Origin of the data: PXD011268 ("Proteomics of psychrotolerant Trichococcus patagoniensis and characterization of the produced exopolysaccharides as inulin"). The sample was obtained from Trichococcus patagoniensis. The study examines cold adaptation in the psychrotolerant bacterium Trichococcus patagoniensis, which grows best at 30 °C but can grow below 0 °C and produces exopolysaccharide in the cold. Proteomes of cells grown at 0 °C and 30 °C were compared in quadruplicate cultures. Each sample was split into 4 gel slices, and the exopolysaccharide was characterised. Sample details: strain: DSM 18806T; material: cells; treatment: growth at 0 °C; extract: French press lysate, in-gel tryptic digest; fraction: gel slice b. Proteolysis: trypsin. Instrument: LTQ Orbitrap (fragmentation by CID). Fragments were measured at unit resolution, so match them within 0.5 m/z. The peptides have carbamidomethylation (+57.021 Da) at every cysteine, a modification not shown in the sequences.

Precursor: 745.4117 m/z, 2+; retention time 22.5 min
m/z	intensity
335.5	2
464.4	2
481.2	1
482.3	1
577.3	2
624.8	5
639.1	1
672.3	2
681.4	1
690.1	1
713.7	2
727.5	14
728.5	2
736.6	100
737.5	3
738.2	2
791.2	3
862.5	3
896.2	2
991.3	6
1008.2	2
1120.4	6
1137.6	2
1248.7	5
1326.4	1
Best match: QIKEEATLLESTK
Estimated probability: 99%
Mods: none
Elemental formula: C64H112N16O24
Calculated mass: 1488.8035 Da
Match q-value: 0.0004
Protein match: Nicotinate phosphoribosyltransferase (C8U37_106171, A0A2T5IMK1)
Protein positions: 482-494
Species: Trichococcus patagoniensis
Neutral mass: 1488.809 Da
Identified fragments:
736.6 p-H2O^2+
1120.4 y10
991.3 y9
1248.7 y11
624.8 y11^2+
862.5 y8
791.2 y7
464.4 y4
1137.6 b10-H2O
577.3 y5
481.2 b4-H2O